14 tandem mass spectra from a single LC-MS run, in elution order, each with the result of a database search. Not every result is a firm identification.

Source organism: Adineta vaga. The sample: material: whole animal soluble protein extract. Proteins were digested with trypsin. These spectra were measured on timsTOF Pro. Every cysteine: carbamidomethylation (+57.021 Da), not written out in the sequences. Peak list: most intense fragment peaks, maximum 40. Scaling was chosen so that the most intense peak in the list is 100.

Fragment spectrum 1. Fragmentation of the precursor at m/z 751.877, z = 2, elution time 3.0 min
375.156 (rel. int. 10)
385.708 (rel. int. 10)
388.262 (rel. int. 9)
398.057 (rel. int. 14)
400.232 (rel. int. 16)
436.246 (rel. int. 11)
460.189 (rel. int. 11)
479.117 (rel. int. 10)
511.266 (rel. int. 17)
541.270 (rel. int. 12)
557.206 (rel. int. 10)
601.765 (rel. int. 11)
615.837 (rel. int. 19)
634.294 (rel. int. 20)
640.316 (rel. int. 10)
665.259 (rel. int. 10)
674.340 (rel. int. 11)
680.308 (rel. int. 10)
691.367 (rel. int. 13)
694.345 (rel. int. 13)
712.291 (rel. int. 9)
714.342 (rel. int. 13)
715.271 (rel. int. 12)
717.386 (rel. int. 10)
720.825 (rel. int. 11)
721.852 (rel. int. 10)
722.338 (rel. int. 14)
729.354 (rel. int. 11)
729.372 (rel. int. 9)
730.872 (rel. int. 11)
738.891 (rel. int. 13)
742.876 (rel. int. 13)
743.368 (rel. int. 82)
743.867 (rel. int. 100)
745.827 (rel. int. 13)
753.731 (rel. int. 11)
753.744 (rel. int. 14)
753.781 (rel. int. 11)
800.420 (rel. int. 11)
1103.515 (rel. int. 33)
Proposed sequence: RKDQEIQQMNGR (toss-up, 60%); or anything else (toss-up, 40%)
Labelled peaks:
m/z 1103.515: y9
m/z 400.232: b3
m/z 385.708: b6++
m/z 460.189: y4-NH3
m/z 511.266: b4-NH3
m/z 640.316: b5-NH3
m/z 742.876: precursor-H2O++
m/z 743.368: precursor-NH3++
m/z 743.867: precursor-NH3++ iso1

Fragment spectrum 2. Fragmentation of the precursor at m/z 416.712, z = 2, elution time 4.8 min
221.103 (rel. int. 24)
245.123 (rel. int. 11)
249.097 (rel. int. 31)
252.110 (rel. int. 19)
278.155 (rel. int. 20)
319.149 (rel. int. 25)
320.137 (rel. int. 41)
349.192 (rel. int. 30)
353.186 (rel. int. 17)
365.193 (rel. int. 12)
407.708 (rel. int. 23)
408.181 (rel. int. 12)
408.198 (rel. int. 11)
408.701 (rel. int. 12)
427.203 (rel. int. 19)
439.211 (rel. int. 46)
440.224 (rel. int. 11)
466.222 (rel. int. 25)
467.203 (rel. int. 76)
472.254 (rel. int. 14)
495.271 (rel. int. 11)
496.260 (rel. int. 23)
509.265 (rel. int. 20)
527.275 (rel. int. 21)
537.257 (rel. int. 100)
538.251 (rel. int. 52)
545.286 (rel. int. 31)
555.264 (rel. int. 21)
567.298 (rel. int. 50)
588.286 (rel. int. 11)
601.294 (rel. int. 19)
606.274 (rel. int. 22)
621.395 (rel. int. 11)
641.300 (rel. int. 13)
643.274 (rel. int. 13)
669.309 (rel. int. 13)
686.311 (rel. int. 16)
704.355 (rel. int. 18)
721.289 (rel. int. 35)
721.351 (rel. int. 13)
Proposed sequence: QHAFAMK (near certain, 99%)
Bonds covered: 6 of 6
Labelled peaks:
m/z 278.155: y2
m/z 349.192: y3
m/z 496.260: y4
m/z 567.298: y5
m/z 704.355: y6
m/z 555.264: b5
m/z 686.311: b6
m/z 249.097: b2-NH3
m/z 319.149: b3-H2O
m/z 320.137: b3-NH3
m/z 466.222: b4-H2O
m/z 467.203: b4-NH3
m/z 537.257: b5-H2O
m/z 527.275: a5
m/z 407.708: precursor-H2O++
m/z 408.198: precursor-NH3++
m/z 408.701: precursor-NH3++ iso1

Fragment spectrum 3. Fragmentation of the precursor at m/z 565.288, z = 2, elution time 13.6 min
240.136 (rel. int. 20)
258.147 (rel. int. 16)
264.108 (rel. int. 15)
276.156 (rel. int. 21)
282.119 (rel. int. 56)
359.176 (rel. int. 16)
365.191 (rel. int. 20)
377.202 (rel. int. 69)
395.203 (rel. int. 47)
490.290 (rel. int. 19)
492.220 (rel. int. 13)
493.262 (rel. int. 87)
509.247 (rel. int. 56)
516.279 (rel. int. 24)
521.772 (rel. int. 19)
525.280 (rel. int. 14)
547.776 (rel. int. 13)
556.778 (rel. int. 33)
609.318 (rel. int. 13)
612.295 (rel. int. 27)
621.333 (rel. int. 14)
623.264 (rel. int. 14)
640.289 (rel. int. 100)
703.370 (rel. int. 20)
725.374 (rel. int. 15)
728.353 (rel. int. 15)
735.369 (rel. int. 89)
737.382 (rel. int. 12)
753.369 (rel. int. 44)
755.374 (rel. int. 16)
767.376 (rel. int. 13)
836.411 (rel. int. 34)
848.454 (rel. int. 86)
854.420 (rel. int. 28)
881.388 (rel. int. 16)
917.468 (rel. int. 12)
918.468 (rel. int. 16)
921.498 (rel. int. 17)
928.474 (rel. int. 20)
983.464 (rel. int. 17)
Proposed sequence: SGHLNLMTEK (likely, 75%); or SGHLNMLTEK (long shot, 25%)
The order of two neighbouring residues is in doubt.
Labelled peaks for the leading candidate:
m/z 276.156: y2
m/z 377.202: y3
m/z 621.333: y5
m/z 735.369: y6
m/z 848.454: y7
m/z 493.262: y8++
m/z 521.772: y9++
m/z 282.119: b3
m/z 395.203: b4
m/z 509.247: b5
m/z 753.369: b7
m/z 854.420: b8
m/z 983.464: b9
m/z 258.147: y2-H2O
m/z 264.108: b3-H2O
m/z 492.220: b5-NH3
m/z 836.411: b8-H2O
m/z 725.374: a7
m/z 556.778: precursor-NH3++
m/z 359.176: internal NLM
m/z 365.191: internal HLN

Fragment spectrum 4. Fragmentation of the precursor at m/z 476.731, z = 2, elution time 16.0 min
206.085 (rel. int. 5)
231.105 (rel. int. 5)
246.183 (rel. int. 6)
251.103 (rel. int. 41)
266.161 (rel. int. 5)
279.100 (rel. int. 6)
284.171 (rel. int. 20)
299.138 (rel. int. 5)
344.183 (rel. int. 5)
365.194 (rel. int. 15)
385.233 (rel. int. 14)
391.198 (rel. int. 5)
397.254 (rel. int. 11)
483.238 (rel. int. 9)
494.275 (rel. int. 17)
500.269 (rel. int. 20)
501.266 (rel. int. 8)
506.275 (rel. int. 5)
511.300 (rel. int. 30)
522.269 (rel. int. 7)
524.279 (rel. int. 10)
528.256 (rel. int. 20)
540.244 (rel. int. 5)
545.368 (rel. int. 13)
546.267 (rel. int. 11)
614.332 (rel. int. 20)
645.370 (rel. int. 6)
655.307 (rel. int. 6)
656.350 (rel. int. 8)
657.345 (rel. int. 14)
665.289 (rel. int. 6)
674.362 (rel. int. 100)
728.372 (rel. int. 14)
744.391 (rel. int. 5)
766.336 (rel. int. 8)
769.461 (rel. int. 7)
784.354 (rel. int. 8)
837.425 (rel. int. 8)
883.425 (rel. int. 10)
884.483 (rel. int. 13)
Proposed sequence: DYYNLHK (near certain, 99%)
Bonds covered: 5 of 6
Labelled peaks:
m/z 284.171: y2
m/z 397.254: y3
m/z 511.300: y4
m/z 674.362: y5
m/z 837.425: y6
m/z 279.100: b2
m/z 266.161: y2-H2O
m/z 494.275: y4-NH3
m/z 657.345: y5-NH3
m/z 251.103: a2
m/z 365.194: internal NLH
m/z 391.198: internal YNL
m/z 528.256: internal YNLH

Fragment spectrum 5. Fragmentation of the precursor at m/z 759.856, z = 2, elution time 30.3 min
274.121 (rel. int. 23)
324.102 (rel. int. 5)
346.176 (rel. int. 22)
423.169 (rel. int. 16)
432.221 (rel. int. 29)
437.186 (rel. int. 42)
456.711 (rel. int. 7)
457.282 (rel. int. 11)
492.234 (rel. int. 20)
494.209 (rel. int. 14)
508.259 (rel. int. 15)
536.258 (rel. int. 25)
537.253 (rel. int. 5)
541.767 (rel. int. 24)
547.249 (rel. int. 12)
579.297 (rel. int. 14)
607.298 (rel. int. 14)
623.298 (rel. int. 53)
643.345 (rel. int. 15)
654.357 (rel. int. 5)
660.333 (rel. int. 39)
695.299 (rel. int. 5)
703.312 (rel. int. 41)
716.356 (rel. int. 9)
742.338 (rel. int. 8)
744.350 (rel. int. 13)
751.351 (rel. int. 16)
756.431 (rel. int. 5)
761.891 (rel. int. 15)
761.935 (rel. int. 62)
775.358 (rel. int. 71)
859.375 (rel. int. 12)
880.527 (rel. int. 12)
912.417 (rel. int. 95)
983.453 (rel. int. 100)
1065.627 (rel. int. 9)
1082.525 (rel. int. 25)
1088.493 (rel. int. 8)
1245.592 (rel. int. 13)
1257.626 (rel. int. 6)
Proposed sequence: LCYVAHDLDQER (near certain, 99%)
Bonds covered: 9 of 11
Labelled peaks:
m/z 432.221: y3
m/z 547.249: y4
m/z 660.333: y5
m/z 775.358: y6
m/z 912.417: y7
m/z 456.711: y7++
m/z 983.453: y8
m/z 492.234: y8++
m/z 1082.525: y9
m/z 541.767: y9++
m/z 1245.592: y10
m/z 623.298: y10++
m/z 703.312: y11++
m/z 274.121: b2
m/z 437.186: b3
m/z 536.258: b4
m/z 607.298: b5
m/z 744.350: b6
m/z 859.375: b7
m/z 508.259: a4
m/z 579.297: a5
m/z 716.356: a6
m/z 324.102: internal CY
m/z 423.169: internal CYV
m/z 494.209: internal CYVA

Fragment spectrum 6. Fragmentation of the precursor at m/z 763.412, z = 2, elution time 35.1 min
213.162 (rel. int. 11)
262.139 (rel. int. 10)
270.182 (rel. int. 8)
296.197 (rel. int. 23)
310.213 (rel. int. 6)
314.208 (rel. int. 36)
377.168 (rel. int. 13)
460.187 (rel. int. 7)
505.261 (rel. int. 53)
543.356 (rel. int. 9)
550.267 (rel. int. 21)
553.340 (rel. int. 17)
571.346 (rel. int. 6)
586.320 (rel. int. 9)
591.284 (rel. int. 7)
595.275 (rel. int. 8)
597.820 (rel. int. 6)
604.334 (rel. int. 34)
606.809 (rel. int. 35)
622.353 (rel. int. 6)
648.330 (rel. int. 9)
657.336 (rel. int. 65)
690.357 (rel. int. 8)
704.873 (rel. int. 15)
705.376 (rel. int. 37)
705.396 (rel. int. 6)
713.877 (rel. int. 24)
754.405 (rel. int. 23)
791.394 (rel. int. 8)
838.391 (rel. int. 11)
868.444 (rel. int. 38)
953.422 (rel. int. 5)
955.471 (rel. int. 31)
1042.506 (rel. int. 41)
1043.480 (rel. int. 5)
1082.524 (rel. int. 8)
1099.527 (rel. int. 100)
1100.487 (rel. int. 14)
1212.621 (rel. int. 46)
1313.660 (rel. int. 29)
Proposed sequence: VLTLGSSYTVKDDK (near certain, 99%)
Bonds covered: 13 of 13
Labelled peaks:
m/z 262.139: y2
m/z 377.168: y3
m/z 505.261: y4
m/z 604.334: y5
m/z 705.376: y6
m/z 868.444: y7
m/z 955.471: y8
m/z 1042.506: y9
m/z 1099.527: y10
m/z 550.267: y10++
m/z 1212.621: y11
m/z 606.809: y11++
m/z 1313.660: y12
m/z 657.336: y12++
m/z 713.877: y13++
m/z 213.162: b2
m/z 314.208: b3
m/z 571.346: b6
m/z 690.357: b13++
m/z 586.320: y5-H2O
m/z 648.330: y12-H2O++
m/z 704.873: y13-H2O++
m/z 296.197: b3-H2O
m/z 553.340: b6-H2O
m/z 754.405: precursor-H2O++

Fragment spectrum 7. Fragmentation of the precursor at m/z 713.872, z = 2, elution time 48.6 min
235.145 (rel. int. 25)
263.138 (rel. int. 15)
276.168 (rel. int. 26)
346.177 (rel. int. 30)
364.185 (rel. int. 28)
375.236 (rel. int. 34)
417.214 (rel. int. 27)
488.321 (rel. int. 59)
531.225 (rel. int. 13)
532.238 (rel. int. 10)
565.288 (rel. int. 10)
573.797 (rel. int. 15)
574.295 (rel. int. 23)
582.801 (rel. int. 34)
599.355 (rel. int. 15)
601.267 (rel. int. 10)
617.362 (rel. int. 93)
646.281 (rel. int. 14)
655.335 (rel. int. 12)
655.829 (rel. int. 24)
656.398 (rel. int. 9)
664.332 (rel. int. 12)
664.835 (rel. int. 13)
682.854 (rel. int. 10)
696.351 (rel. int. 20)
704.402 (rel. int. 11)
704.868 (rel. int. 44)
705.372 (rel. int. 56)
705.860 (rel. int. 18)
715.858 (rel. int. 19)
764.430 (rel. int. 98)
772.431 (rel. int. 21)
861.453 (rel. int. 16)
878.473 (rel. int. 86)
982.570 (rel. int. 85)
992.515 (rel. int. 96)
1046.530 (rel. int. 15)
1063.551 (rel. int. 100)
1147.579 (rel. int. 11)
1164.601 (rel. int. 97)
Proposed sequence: VYTANNFELVTR (near certain, 99%)
Bonds covered: 10 of 11
Labelled peaks:
m/z 276.168: y2
m/z 375.236: y3
m/z 488.321: y4
m/z 617.362: y5
m/z 764.430: y6
m/z 878.473: y7
m/z 992.515: y8
m/z 1063.551: y9
m/z 1164.601: y10
m/z 582.801: y10++
m/z 664.332: y11++
m/z 263.138: b2
m/z 364.185: b3
m/z 599.355: y5-H2O
m/z 861.453: y7-NH3
m/z 1046.530: y9-NH3
m/z 1147.579: y10-NH3
m/z 573.797: y10-H2O++
m/z 574.295: y10-NH3++
m/z 655.335: y11-H2O++
m/z 655.829: y11-NH3++
m/z 346.177: b3-H2O
m/z 417.214: b4-H2O
m/z 532.238: b5-NH3
m/z 646.281: b6-NH3
m/z 235.145: a2
m/z 704.868: precursor-H2O++
m/z 664.835: y11++ iso1
m/z 705.372: precursor-H2O++ iso1

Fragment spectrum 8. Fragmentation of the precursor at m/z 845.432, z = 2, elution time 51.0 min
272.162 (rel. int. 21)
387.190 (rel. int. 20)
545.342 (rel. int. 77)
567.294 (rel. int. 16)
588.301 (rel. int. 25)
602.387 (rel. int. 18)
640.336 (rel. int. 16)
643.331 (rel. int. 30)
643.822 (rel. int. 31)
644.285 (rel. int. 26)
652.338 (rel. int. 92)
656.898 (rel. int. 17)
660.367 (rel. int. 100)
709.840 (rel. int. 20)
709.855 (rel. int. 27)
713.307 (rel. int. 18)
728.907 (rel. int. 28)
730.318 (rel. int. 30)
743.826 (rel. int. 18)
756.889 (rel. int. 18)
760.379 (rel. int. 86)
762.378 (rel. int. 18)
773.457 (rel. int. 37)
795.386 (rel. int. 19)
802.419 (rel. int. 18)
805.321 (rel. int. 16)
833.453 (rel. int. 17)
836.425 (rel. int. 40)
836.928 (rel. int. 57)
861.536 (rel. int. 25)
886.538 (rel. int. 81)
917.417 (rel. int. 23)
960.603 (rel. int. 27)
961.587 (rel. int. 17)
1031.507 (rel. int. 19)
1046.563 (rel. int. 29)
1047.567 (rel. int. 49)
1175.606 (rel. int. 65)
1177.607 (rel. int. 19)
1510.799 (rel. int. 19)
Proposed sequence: GLTDQECLIDKELR (near certain, 99%)
Bonds covered: 9 of 13
Labelled peaks:
m/z 545.342: y4
m/z 660.367: y5
m/z 773.457: y6
m/z 886.538: y7
m/z 1046.563: y8
m/z 1175.606: y9
m/z 588.301: y9++
m/z 652.338: y10++
m/z 709.855: y11++
m/z 760.379: y12++
m/z 272.162: b3
m/z 387.190: b4
m/z 644.285: b6
m/z 917.417: b8
m/z 643.331: y5-NH3
m/z 643.822: y10-NH3++
m/z 836.425: precursor-H2O++
m/z 836.928: precursor-NH3++

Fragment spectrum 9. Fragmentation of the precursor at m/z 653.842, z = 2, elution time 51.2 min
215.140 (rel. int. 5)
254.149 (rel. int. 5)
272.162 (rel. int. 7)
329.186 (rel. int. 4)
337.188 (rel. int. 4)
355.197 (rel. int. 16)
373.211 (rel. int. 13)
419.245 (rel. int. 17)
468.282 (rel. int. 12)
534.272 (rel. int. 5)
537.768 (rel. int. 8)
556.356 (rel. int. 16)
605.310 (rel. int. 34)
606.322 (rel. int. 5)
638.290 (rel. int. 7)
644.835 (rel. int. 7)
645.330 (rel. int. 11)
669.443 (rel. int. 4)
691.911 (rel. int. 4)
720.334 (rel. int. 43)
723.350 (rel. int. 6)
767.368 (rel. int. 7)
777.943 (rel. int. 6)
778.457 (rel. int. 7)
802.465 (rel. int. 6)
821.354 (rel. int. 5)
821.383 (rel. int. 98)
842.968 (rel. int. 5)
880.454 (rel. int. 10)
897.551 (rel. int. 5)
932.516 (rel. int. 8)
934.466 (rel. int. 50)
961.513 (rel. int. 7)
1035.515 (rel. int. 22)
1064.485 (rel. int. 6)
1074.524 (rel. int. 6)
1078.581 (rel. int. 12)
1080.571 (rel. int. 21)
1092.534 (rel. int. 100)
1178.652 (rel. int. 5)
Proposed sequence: TLGTITDADMIR (near certain, 99%)
Bonds covered: 8 of 11
Source protein: tRNA-dihydrouridine(47) synthase [NAD(P)(+)] (EDS130_LOCUS12646, A0A814DKJ9)
Labelled peaks:
m/z 419.245: y3
m/z 534.272: y4
m/z 605.310: y5
m/z 720.334: y6
m/z 821.383: y7
m/z 934.466: y8
m/z 1035.515: y9
m/z 1092.534: y10
m/z 215.140: b2
m/z 272.162: b3
m/z 373.211: b4
m/z 1074.524: y10-H2O
m/z 537.768: y10-H2O++
m/z 254.149: b3-H2O
m/z 355.197: b4-H2O
m/z 468.282: b5-H2O
m/z 644.835: precursor-H2O++
m/z 645.330: precursor-NH3++

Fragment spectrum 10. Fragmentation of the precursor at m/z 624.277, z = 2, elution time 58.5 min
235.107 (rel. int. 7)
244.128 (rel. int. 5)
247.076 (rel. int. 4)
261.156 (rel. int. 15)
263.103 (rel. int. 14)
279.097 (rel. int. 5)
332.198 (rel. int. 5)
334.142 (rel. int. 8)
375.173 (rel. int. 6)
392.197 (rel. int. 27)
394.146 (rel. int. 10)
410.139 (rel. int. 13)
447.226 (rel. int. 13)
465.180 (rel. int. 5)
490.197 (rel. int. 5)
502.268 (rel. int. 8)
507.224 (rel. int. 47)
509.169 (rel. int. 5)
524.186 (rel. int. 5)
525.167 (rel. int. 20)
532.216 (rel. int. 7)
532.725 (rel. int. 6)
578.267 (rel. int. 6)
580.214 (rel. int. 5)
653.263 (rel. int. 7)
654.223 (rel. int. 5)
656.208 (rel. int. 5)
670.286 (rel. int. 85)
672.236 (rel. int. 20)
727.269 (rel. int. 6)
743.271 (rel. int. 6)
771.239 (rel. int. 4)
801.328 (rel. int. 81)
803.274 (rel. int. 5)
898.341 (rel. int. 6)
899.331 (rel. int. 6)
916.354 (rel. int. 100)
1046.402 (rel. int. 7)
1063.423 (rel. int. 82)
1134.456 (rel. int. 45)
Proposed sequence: LAFDMYDMNK (near certain, 99%)
Bonds covered: 8 of 9
Labelled peaks:
m/z 261.156: y2
m/z 392.197: y3
m/z 507.224: y4
m/z 670.286: y5
m/z 801.328: y6
m/z 916.354: y7
m/z 1063.423: y8
m/z 532.216: y8++
m/z 1134.456: y9
m/z 332.198: b3
m/z 447.226: b4
m/z 578.267: b5
m/z 244.128: y2-NH3
m/z 375.173: y3-NH3
m/z 490.197: y4-NH3
m/z 653.263: y5-NH3
m/z 898.341: y7-H2O
m/z 899.331: y7-NH3
m/z 1046.402: y8-NH3
m/z 235.107: internal FD-CO
m/z 247.076: internal DM
m/z 263.103: internal FD
m/z 279.097: internal YD
m/z 334.142: internal AFD
m/z 394.146: internal FDM
m/z 410.139: internal DMY
m/z 465.180: internal AFDM
m/z 525.167: internal DMYD

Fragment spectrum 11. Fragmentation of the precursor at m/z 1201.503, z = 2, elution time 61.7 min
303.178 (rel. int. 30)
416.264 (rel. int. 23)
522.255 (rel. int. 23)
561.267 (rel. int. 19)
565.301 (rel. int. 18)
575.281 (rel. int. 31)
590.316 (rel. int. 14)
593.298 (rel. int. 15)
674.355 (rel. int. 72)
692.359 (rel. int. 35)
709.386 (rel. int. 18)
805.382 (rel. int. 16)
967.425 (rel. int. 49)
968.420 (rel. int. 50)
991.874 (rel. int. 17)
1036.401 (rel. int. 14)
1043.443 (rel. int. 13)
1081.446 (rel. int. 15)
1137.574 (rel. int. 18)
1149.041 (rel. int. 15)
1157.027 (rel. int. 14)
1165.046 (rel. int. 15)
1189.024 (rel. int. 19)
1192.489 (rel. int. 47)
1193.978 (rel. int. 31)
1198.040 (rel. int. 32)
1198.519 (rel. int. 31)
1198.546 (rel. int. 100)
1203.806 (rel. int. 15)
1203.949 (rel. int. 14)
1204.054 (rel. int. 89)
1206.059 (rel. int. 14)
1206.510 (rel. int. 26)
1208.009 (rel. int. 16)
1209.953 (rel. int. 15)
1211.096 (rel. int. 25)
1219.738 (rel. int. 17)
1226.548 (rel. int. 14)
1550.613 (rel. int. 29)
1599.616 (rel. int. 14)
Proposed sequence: YGISATVCDPEECDMEELQR (very likely, 90%)
Bonds covered: 8 of 19
Source protein: NADPH--cytochrome P450 reductase (EDS130_LOCUS21481, A0A814FMG2)
Labelled peaks:
m/z 303.178: y2
m/z 416.264: y3
m/z 674.355: y5
m/z 805.382: y6
m/z 1550.613: y12
m/z 593.298: b6
m/z 692.359: b7
m/z 967.425: b9
m/z 575.281: b6-H2O
m/z 565.301: a6
m/z 1192.489: precursor-H2O++
m/z 968.420: b9 iso1

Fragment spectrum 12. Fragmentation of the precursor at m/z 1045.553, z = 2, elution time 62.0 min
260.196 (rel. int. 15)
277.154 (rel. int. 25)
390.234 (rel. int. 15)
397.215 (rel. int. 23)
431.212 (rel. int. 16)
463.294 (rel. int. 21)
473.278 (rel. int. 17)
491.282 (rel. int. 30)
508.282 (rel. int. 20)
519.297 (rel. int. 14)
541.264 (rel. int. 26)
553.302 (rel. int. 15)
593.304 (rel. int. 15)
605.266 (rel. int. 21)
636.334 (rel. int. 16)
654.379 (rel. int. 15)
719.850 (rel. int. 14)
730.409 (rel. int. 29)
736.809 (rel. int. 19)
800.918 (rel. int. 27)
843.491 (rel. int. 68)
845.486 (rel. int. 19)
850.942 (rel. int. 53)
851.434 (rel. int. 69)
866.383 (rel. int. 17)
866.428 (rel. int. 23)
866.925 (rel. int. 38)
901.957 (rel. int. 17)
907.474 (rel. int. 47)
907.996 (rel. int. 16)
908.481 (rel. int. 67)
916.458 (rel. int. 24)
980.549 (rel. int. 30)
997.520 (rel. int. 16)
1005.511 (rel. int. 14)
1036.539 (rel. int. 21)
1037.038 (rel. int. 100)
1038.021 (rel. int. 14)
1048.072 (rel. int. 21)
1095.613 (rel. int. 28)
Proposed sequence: YLITYNEVNHLNEQVLK (near certain, 99%)
Bonds covered: 8 of 16
Labelled peaks:
m/z 260.196: y2
m/z 730.409: y6
m/z 843.491: y7
m/z 980.549: y8
m/z 850.942: y14++
m/z 907.474: y15++
m/z 277.154: b2
m/z 390.234: b3
m/z 491.282: b4
m/z 866.428: b14++
m/z 473.278: b4-H2O
m/z 636.334: b5-H2O
m/z 463.294: a4
m/z 1036.539: precursor-H2O++
m/z 1037.038: precursor-NH3++
m/z 866.925: b14++ iso1

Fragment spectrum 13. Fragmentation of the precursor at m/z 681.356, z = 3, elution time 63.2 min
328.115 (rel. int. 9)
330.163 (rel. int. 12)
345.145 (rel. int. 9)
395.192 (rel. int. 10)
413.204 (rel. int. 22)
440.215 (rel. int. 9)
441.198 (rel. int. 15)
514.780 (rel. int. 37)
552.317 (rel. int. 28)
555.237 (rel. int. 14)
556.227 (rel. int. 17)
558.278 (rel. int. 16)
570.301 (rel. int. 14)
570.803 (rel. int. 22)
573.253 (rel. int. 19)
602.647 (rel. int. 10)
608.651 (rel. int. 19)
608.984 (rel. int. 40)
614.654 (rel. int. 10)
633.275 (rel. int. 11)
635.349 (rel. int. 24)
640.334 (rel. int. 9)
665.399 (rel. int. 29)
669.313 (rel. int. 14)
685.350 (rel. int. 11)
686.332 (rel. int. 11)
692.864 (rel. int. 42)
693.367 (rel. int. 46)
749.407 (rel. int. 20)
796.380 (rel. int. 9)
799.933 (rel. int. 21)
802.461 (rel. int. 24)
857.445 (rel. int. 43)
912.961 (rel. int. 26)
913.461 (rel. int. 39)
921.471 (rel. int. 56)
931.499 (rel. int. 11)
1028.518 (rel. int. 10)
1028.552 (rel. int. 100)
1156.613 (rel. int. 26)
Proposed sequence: TVQDTIDLQPEHITLYR (near certain, 99%)
Bonds covered: 12 of 16
Labelled peaks:
m/z 552.317: y4
m/z 665.399: y5
m/z 802.461: y6
m/z 931.499: y7
m/z 1028.552: y8
m/z 514.780: y8++
m/z 1156.613: y9
m/z 635.349: y10++
m/z 692.864: y11++
m/z 749.407: y12++
m/z 799.933: y13++
m/z 857.445: y14++
m/z 921.471: y15++
m/z 614.654: y15+++
m/z 570.301: y9-NH3++
m/z 912.961: y15-NH3++
m/z 640.334: b6-H2O
m/z 330.163: internal DTI
m/z 693.367: y11++ iso1
m/z 913.461: y15-NH3++ iso1

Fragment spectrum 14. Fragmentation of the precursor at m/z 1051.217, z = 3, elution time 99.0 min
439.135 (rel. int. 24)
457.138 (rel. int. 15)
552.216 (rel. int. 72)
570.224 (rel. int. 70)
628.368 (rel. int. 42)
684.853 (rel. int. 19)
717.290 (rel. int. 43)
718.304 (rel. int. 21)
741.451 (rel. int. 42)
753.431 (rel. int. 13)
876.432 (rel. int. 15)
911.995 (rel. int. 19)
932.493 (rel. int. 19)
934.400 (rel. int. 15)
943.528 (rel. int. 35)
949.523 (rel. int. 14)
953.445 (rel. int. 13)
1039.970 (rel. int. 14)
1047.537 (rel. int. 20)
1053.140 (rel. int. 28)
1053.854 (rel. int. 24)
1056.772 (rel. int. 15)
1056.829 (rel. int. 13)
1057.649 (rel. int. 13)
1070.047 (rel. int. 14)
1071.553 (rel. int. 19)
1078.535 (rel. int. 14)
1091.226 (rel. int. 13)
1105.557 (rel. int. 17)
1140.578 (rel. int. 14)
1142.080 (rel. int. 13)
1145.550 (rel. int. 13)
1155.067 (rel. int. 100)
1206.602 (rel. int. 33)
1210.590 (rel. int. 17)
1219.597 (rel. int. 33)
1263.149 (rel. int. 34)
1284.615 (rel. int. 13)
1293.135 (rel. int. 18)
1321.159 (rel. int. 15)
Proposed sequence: GKSELIIMAADTTPIEILMHLPLLCEDK (toss-up, 60%); or anything else (toss-up, 40%)
Labelled peaks:
m/z 684.853: y11++
m/z 1140.578: y20++
m/z 628.368: b6
m/z 741.451: b7
m/z 943.528: b9